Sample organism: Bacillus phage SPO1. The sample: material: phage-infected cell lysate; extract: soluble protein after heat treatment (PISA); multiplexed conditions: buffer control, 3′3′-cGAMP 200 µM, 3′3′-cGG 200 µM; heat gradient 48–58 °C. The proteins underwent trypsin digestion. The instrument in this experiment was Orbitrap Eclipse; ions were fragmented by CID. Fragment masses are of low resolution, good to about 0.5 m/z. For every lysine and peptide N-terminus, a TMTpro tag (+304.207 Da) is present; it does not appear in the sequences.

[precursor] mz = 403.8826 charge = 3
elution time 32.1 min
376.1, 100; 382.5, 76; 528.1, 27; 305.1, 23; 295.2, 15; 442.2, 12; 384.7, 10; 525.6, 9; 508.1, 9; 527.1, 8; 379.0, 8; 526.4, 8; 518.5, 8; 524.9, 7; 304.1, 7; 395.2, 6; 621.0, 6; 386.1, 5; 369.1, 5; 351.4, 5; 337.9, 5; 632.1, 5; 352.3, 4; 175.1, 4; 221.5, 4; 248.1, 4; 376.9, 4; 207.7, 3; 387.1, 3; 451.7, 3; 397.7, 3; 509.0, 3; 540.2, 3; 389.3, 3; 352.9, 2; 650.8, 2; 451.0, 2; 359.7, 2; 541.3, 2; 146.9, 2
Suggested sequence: HM[Oxidation]LEGFR (high)
Molecular formula: C47[13C]7H85N13[15N]2O14S
Theoretical neutral mass: 1208.6297 Da
Explained intensity: 46%
Cleavage: one end was not made by the enzyme
Order not fixed by the main ion series: G5-F6
Labelled peaks: 175.1 [y1]; 295.2 [b2 2+]; 304.1 [y2-H2O]; 305.1 [y2-NH3]; 376.1 [y6-NH3 2+ or y6-H2O 2+]; 379.0 [y3]; 384.7 [y6 2+]; 442.2 [b1]; 508.1 [y4]; 509.0 [y4 isotope]